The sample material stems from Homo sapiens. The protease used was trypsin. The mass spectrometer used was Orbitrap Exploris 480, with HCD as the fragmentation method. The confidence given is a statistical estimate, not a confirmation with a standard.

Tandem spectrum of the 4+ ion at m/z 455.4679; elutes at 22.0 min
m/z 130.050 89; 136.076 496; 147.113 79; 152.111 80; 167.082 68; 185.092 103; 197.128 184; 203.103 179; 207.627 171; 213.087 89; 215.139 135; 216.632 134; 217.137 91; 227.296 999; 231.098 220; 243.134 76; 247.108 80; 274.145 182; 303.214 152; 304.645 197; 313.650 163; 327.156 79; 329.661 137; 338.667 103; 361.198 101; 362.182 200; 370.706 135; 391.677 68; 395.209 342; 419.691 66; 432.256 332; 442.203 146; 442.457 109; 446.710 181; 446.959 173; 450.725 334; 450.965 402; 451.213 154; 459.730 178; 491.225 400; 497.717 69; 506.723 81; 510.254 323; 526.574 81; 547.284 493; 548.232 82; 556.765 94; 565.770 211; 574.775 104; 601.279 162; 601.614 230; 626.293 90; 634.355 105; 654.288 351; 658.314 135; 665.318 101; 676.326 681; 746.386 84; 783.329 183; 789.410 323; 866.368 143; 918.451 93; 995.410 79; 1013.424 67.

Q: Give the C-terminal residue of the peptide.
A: K, that is, lysine.

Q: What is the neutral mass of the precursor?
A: Neutral mass = 4 × (m/z − 1.00728) = 1817.842 Da.

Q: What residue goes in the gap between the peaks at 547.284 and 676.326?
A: The spacing comes out at 129.042. That corresponds to glutamate (E), residue mass 129.043.

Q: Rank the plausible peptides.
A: QLHEYETELEDERK - 99%

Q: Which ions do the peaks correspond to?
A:
136.076  imm. Y
147.113  y1
152.111  y2²⁺
203.103  int(ET-CO)
207.627  y3-H2O²⁺
213.087  int(ET-H2O)
215.139  int(EL-CO)
216.632  y3²⁺
231.098  int(ET)
243.134  int(EL)
274.145  y4²⁺
303.214  y2
327.156  b5-H2O²⁺
329.661  y5-H2O²⁺
338.667  y5²⁺
361.198  b3-H2O
362.182  b3-NH3
391.677  b6-H2O²⁺
395.209  y6²⁺
432.256  y3
442.203  b7-H2O²⁺
450.725  y7-H2O²⁺
450.965  prec-H2O⁴⁺
451.213  prec-H2O⁴⁺ isotope
459.730  y7²⁺
491.225  b4-NH3
506.723  b8-H2O²⁺
510.254  y8²⁺
526.574  y12³⁺
547.284  y4
565.770  y9-H2O²⁺
574.775  y9²⁺
654.288  b5-NH3
658.314  y5-H2O
676.326  y5
783.329  b6-NH3
789.410  y6
918.451  y7
1013.424  b8-NH3

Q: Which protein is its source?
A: Myosin-11 (MYH11, P35749), residues 1597 to 1610.